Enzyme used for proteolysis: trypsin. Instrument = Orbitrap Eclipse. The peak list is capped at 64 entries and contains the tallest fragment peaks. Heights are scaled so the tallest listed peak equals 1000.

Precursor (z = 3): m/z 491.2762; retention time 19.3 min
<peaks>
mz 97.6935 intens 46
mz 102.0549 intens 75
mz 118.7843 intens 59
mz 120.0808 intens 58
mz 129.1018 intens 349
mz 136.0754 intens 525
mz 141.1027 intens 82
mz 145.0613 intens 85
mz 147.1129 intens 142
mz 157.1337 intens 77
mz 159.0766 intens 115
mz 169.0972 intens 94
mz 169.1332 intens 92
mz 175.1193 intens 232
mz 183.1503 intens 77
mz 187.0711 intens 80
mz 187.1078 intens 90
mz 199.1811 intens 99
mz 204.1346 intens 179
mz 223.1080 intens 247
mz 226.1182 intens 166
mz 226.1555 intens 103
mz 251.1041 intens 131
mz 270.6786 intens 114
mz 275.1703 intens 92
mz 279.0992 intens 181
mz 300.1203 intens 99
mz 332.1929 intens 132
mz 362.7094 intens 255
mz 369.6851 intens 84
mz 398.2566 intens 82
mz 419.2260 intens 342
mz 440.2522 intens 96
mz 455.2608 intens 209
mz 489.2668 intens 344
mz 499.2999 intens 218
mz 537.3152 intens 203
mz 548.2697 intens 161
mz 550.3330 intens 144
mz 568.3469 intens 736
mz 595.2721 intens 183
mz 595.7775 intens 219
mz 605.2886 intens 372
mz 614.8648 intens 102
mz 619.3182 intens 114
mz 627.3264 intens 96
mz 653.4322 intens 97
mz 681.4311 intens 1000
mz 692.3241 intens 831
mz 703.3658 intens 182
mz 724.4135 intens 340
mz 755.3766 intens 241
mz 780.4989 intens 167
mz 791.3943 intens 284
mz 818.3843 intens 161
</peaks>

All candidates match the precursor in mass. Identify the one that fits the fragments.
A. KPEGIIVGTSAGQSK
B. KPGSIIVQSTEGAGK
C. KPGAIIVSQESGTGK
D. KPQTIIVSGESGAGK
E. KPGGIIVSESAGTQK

Which one? D, KPQTIIVSGESGAGK.

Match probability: 0.99
Fragment matches:
b6	681.4311
y8	692.3241
b5	568.3469
y7	605.2886
y1-18	129.1018
y5	419.2260
y9	791.3943
b4	455.2608
y2	204.1346
b7	780.4989
internal PQ	226.1182
y6	548.2697
b5-18	550.3330
y1	147.1129
y4	332.1929
internal GE-28	159.0766
b2	226.1555
a6	653.4322
internal PQTI	440.2522
b3-17^2	169.0972
y3	275.1703
y2-17	187.1078
internal SG	145.0613
internal GE	187.0711
immonium E	102.0549